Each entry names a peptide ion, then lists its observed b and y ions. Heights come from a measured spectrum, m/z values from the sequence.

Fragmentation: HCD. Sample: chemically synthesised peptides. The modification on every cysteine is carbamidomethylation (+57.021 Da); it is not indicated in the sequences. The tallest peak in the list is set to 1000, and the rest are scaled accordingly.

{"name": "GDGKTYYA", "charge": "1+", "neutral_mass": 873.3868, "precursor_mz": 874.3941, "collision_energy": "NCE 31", "peaks": [[253.1183, 250, "y2"], [358.1721, 410, "b4"], [459.2198, 1000, "b5"], [622.2831, 850, "b6"], [702.3457, 180, "y6"], [785.3464, 700, "b7"]]}

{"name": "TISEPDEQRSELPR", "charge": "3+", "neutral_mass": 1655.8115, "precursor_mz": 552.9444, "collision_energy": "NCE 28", "peaks": [[215.1390, 60, "b2"], [385.2558, 10, "y3"], [443.2487, 20, "y7 2+"], [507.7700, 40, "y8 2+"], [613.8098, 230, "y10 2+"], [678.3311, 40, "y11 2+"], [721.8472, 1000, "y12 2+"], [778.3892, 10, "y13 2+"]]}

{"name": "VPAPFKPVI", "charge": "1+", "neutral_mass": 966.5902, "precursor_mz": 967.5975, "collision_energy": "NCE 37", "peaks": [[197.1284, 1000, "b2"], [231.1703, 100, "y2"], [268.1656, 220, "b3"], [328.2231, 370, "y3"], [365.2183, 260, "b4"], [456.3181, 280, "y4"], [512.2867, 160, "b5"], [640.3817, 250, "b6"], [700.4392, 80, "y6"], [737.4344, 100, "b7"]]}

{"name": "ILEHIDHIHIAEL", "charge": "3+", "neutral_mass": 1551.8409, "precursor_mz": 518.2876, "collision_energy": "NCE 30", "peaks": [[132.1019, 390, "y1"], [227.1754, 280, "b2"], [247.1421, 30, "b4 2+"], [332.1816, 30, "y3"], [356.2180, 30, "b3"], [445.2657, 30, "y4"], [493.2769, 80, "b4"], [554.7985, 1000, "b9 2+"], [582.3246, 60, "y5"], [599.3224, 110, "y10 2+"], [606.3610, 60, "b5"], [611.3406, 310, "b10 2+"], [646.8591, 440, "b11 2+"], [663.8437, 160, "y11 2+"], [711.3804, 500, "b12 2+"], [720.3857, 250, "y12 2+"], [721.3879, 160, "b6"], [832.4676, 30, "y7"], [858.4468, 120, "b7"], [971.5309, 190, "b8"], [1060.5786, 40, "y9"], [1108.5898, 40, "b9"]]}

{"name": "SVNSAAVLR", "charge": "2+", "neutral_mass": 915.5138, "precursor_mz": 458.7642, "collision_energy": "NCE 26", "peaks": [[175.1190, 30, "y1"], [187.1077, 280, "b2"], [288.2030, 40, "y2"], [301.1506, 60, "b3"], [365.7140, 50, "y7 2+"], [387.2714, 60, "y3"], [388.1827, 20, "b4"], [458.3085, 260, "y4"], [529.3456, 180, "y5"], [616.3777, 250, "y6"], [730.4206, 1000, "y7"]]}